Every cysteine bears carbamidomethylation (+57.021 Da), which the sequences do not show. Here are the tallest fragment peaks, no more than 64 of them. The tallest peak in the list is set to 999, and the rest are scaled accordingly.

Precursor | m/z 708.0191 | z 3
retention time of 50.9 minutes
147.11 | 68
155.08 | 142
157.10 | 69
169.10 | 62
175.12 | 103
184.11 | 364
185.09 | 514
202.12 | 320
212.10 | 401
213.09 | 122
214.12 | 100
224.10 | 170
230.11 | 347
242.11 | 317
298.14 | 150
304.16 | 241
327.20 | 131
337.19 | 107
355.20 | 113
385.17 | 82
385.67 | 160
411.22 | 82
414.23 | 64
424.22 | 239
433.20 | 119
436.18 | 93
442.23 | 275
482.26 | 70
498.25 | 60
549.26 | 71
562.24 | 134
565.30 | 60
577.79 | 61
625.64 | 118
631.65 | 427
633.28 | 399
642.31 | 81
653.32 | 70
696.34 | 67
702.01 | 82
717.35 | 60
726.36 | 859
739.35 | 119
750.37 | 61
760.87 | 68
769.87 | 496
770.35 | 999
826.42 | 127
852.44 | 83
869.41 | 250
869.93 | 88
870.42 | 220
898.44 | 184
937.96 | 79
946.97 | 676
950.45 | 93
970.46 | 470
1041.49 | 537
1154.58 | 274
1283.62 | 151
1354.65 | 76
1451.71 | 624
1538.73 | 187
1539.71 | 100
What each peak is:
155.08	internal PG
157.10	internal SP-28
169.10	internal PA
175.12	y1
185.09	internal SP
202.12	a2
212.10	b2-18
213.09	b2-17
224.10	internal PGS-18
230.11	b2
242.11	internal PGS
298.14	internal PAE
304.16	y2
355.20	internal PGSL
385.17	internal SPAE
385.67	y6^2+
411.22	internal PAEL
433.20	y3
442.23	internal PGSLS
482.26	internal PAELA
562.24	y4
577.79	y10^2+
631.65	y18^3+
633.28	y5
642.31	y11^2+
653.32	b7-18
702.01	precursor-18^3+
717.35	y13-18^2+
726.36	y13^2+
760.87	y14-18^2+
769.87	y14^2+
826.42	y15^2+
869.41	y7
869.93	y16^2+
898.44	y17^2+
937.96	y18-18^2+
946.97	y18^2+
950.45	b10-18
970.46	y8
1041.49	y9
1154.58	y10
1283.62	y11
1354.65	y12
1451.71	y13
1538.73	y14
Shortlist:
#1 QTPGSLSPAELATVHAEEER | 99%
Chemical formula: C89H144N26O34 | Monoisotopic mass: 2121.0338 Da | Intensity explained: 77% | Cleavages seen: 18 of 19 | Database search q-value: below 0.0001 | Species: Nasonia vitripennis | Residues whose order the peaks leave open: Q1-T2

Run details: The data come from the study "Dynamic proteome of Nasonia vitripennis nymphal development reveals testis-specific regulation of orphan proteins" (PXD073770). Species: Nasonia vitripennis. For digestion, trypsin was used. Data acquired on Q Exactive HF.